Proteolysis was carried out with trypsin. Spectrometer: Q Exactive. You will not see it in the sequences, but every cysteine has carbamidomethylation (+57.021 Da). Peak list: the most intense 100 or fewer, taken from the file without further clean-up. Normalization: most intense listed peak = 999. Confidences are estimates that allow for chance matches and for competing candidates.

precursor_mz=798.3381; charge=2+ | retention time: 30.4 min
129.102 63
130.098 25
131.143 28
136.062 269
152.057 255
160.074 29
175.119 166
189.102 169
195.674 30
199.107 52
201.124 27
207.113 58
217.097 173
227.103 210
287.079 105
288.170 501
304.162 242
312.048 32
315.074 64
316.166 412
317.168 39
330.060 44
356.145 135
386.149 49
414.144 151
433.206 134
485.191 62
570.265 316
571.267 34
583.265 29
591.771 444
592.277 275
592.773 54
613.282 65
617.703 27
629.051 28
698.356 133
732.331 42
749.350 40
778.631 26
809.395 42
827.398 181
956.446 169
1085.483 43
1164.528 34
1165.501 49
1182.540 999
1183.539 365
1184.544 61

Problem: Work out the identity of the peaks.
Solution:
  175.119 y1+
  304.162 y2+
  433.206 y3+
  570.265 y4+
  698.356 y5+
  827.398 y6+
  956.446 y7+
  1085.483 y8+
  1182.540 y9+
  591.771 y9++
  315.074 b2+
  414.144 b3+
  809.395 y6-H2O+
  1164.528 y9-H2O+
  1165.501 y9-NH3+
  583.265 y9-NH3++
  217.097 b2-H3PO4+
  316.166 b3-H3PO4+
  287.079 a2+
  386.149 a3+
  749.350 precursor-H3PO4++
  199.107 internal-PE-CO
  227.103 internal-PE
  356.145 internal-PEE
  485.191 internal-PEEE
  613.282 internal-PEEEK
  317.168 b3-H3PO4+ 13C
  571.267 y4+ 13C
  592.277 y9++ 13C
  592.773 y9++ 13C2
  1183.539 y9+ 13C
  1184.544 y9+ 13C2

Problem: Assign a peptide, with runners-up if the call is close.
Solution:
  S(ph)FVPEEEKHEER [0.99]

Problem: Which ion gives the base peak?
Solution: The ion observed at m/z 1182.540 is y9+. It represents the last 9 residues (PEEEKHEER), charge 1+.

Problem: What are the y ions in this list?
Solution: y1, y2, y3, y4, y5, y6, y7, y8 and y9.